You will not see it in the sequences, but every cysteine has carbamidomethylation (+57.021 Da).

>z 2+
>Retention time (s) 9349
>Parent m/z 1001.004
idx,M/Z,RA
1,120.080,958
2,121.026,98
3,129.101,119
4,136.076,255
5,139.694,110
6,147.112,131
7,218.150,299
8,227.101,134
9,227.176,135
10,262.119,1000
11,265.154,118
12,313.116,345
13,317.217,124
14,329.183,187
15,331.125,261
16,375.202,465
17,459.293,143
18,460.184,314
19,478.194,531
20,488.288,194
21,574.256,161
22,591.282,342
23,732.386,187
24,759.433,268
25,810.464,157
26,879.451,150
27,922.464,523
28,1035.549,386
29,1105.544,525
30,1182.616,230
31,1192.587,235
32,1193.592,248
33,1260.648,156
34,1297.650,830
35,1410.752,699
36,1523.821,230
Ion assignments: 147.112 -> y1 +K; 218.150 -> y2 +A; 317.217 -> y3 +V; 459.293 -> y5 +AA; 759.433 -> y9; 922.464 -> y10 +M(+31.99); 1035.549 -> y11 +L; 1182.616 -> y12 +F; 1297.650 -> y13 +D; 1410.752 -> y14 +I; 1523.821 -> y15 +L; 331.125 -> b3 +ESN; 478.194 -> b4 +F; 591.282 -> b5 +L; 129.101 -> y1-H2O; 313.116 -> b3-H2O; 460.184 -> b4-H2O; 574.256 -> b5-NH3; 227.176 -> int. LI; 262.119 -> int. NF; 329.183 -> int. VSAA; 375.202 -> int. NFL; 488.288 -> int. NFLI; 120.080 -> imm. F
Rank 1: ESNFLIDFLM(+31.99)GGVSAAVAK
How sure: 0.90
Modified residues: dioxidation on M10
Chemical formula: C89H141N21O29S
Theoretical neutral mass: 1999.9925 Da
Explained intensity: 79%
Bonds covered: 12 of 18
From protein: ADP,ATP carrier protein 2 (PET9, P18239)
Position in protein: 20-38
Species: Saccharomyces cerevisiae
Residues whose order the peaks leave open: E1-N3, G11-S14

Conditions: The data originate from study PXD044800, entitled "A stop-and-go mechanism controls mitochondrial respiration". Sample origin: Saccharomyces cerevisiae. Recorded for this sample: material: mitochondria. The proteins had been digested by trypsin. Spectra were acquired on Orbitrap Exploris 480.